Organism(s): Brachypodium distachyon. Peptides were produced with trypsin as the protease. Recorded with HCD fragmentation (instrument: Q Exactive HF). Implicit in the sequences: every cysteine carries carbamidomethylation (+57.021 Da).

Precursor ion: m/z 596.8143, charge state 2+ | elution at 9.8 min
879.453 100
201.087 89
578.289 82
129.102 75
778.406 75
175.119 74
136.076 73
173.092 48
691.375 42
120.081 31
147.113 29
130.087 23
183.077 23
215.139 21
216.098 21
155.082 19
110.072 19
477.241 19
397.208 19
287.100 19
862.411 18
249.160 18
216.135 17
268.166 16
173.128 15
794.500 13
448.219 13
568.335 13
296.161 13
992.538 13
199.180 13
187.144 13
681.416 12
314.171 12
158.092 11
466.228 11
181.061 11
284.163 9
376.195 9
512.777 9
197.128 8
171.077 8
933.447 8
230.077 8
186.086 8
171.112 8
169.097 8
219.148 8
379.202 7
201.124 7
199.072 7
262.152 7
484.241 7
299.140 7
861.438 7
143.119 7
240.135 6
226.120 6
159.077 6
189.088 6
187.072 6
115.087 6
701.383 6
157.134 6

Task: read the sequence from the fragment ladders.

Charge 2+ and m/z 596.8143 put the neutral mass of the precursor at 1191.614 Da.

y series, read from the C-terminus, beginning at water plus a proton (19.018):
y1 175.119: +156.101 = R
y2 262.152: +87.033 = S
y3 376.195: +114.043 = N
y4 477.241: +101.046 = T
y5 578.289: +101.048 = T
y6 691.375: +113.086 = L/I
y7 778.406: +87.031 = S
y8 879.453: +101.047 = T
y9 992.538: +113.085 = L/I
What is left from the last y ion to MH+: 200.08 = possibly A + E

From the N-terminus, the b series, with one proton (1.007) as its origin:
b2 201.087: +200.080 = possibly A + E
b3 314.171: +113.084 = L/I

Combined: <200.080>LTSLTTNSR. These steps give only the mass of each gap. Each L may be isoleucine.

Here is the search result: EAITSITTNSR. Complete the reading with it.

200.080: EA, 200.080 by calculation
Whole peptide: calculated 1191.610 Da, measured 1191.614.

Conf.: 99%
Matched peaks: y1-NH3 158.092, internal-TS-H2O 171.077, a2 173.092, internal-SI-CO 173.128, y1 175.119, b2-H2O 183.077, internal-IT-CO 187.144, internal-TS 189.088, internal-IT-H2O 197.128, b2 201.087, internal-SI 201.124, internal-IT 215.139, internal-TN 216.098, y2 262.152, b3-H2O 296.161, b3 314.171, y3 376.195, b4-H2O 397.208, y4 477.241, b5-H2O 484.241, y5 578.289, y6 691.375, y7 778.406, y8-H2O 861.438, y8 879.453, y9 992.538